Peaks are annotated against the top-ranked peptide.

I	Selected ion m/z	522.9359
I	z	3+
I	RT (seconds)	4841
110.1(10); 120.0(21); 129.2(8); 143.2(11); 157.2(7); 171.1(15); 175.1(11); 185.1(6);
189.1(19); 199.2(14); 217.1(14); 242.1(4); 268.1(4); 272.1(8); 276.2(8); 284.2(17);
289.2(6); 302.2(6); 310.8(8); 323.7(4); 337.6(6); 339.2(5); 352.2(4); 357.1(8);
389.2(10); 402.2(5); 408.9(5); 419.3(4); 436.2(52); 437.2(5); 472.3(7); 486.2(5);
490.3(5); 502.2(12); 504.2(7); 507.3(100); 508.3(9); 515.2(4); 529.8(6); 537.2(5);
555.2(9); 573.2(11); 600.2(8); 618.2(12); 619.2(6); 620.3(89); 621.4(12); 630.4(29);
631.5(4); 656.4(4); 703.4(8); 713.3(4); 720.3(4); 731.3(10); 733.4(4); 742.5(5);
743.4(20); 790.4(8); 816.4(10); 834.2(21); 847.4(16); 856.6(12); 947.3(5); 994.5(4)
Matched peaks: 175.1 y1 +R, 289.2 y2 +N, 436.2 y3 +F, 507.3 y4 +A, 620.3 y5 +I, 310.8 y5++, 790.4 y7 +GI, 847.4 y8 +G, 994.5 y9 +F, 217.1 b2 +TD, 502.2 b5 +PTS, 573.2 b6 +A, 720.3 b7 +F, 389.2 b8++ +G, 834.2 b9 +G, 947.3 b10 +I, 272.1 y2-NH3, 419.3 y3-NH3, 555.2 b6-H2O, 816.4 b9-H2O, 189.1 a2, 120.0 imm. F, 437.2 y3 M+1, 508.3 y4 M+1, 621.4 y5 M+1
Proposed peptide: TDPTSAFGGIIAFNR - 0.99
Share of listed intensity explained: 60%
Bonds covered: 11 of 14
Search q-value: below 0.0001
Observed mass: 1565.786 Da
Order taken from the database: T1-D2, P3-S5

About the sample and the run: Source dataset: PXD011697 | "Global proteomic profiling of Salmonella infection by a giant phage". This one is from Salmonella phage SPN3US. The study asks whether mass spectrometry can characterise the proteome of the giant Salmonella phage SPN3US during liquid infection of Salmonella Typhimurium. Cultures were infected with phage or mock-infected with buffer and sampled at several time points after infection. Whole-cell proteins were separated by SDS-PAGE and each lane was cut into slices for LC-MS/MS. Recorded for this sample: material: cells; medium: M9CA medium with glucose. Peptides were generated by digestion with trypsin. Measured on Orbitrap Fusion Lumos. MS2 resolution: low (0.5 m/z tolerance).